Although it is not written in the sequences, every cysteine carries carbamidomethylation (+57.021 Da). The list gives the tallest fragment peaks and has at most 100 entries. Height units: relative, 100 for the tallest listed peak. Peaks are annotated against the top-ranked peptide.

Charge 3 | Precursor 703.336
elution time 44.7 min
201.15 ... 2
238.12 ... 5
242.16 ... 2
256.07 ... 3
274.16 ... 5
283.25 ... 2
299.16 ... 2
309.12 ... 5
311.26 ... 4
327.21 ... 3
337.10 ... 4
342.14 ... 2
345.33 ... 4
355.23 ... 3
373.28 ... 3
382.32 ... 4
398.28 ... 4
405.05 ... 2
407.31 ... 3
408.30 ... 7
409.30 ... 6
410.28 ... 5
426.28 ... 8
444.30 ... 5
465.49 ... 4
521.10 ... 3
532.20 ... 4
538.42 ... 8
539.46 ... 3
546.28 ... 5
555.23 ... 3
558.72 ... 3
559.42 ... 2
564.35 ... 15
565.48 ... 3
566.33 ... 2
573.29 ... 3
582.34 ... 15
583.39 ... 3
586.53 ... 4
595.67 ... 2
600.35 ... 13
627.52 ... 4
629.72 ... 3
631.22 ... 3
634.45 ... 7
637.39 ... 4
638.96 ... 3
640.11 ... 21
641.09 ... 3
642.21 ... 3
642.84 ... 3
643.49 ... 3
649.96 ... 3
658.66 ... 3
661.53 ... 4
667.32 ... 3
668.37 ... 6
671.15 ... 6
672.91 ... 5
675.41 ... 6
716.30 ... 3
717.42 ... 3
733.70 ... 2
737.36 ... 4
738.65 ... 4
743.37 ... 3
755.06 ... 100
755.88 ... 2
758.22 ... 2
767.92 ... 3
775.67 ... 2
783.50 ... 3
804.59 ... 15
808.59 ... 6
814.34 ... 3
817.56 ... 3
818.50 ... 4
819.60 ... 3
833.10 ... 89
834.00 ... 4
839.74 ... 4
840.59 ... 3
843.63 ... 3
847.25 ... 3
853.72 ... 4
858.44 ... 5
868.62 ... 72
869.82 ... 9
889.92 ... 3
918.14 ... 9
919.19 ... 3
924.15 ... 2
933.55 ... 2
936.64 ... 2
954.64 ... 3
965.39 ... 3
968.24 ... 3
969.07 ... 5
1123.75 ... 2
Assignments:
| m/z | ion |
|---|---|
| 274.16 | b3 |
| 355.23 | b4-18 |
| 373.28 | b4 |
| 426.28 | b5-18 |
| 444.30 | b5 |
| 538.42 | y4 |
| 539.46 | y4 iso1 |
| 582.34 | b7-18 |
| 583.39 | b7-18 iso1 |
| 600.35 | b7 |
| 640.11 | y17-18^3 |
| 737.36 | y6 |
| 755.06 | y12^2 |
| 804.59 | y13^2 |
| 833.10 | y14^2 |
| 868.62 | y15^2 |
| 918.14 | y16^2 |
Proposed peptide: ATTVAGVPCQEWAAQEPHR
Conf.: secure
Could also be: none close
Modified residues: only the fixed ones
Molecular formula: C90H138N28O29S
Theoretical neutral mass: 2106.9905 Da
Matched intensity: 55%
Observed mass: 2106.986 Da

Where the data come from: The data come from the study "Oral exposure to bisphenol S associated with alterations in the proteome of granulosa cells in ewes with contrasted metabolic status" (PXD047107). The sample was obtained from Ovis aries. Recorded for this sample: strain: Ile-de-France; material: granulosa cells from preovulatory follicles; fraction: gel band 1. Cleavage enzyme: trypsin. Mass spectrometer: LTQ Orbitrap Velos. Fragment tolerance: 0.5 m/z.